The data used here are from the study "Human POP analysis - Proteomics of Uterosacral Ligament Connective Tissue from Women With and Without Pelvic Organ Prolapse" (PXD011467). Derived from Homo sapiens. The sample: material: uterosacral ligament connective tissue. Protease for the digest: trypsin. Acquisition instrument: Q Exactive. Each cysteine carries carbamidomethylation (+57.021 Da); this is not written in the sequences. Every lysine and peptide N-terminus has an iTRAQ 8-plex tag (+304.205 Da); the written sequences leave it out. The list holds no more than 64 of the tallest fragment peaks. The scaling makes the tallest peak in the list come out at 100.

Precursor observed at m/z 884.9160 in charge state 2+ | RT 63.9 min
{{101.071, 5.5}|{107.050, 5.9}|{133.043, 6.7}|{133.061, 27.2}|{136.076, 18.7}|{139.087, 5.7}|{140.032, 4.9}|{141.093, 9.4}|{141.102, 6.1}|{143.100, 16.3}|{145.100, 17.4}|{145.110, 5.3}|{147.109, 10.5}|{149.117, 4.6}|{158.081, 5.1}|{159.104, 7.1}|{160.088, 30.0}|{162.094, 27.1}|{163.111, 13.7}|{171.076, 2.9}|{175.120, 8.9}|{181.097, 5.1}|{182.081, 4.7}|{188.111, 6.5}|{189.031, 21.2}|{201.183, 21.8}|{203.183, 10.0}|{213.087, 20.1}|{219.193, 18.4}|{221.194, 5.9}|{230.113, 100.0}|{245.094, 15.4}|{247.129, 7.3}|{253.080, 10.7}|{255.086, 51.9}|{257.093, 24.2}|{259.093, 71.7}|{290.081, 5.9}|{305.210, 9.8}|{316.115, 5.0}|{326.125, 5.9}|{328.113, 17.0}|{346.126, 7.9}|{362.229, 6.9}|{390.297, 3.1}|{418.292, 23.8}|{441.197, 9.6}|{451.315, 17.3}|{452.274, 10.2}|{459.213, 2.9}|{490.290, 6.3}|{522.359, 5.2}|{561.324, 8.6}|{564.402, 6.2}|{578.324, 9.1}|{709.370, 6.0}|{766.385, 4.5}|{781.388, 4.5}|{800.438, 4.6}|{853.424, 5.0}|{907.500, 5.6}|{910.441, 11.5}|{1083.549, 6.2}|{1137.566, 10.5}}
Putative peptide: LCMGSGLNLCEPN
Confidence: 0.99
Elemental formula: C65[13C]7H121N20[15N]O24S3
Calculated mass: 1767.8261 Da
Error: -4.9 ppm
Bonds covered: 9 of 12
Protein: Serotransferrin (TF, P02787)
Neutral mass: 1767.817 Da
Peptide ends: one end was not made by the enzyme
Annotation:
133.043	imm C(cam)
133.061	y1
213.087	y2-NH3
230.113	y2
305.210	intact tag
390.297	a1
418.292	b1
578.324	b2
709.370	b3
766.385	b4
853.424	b5
910.441	b6
1137.566	b8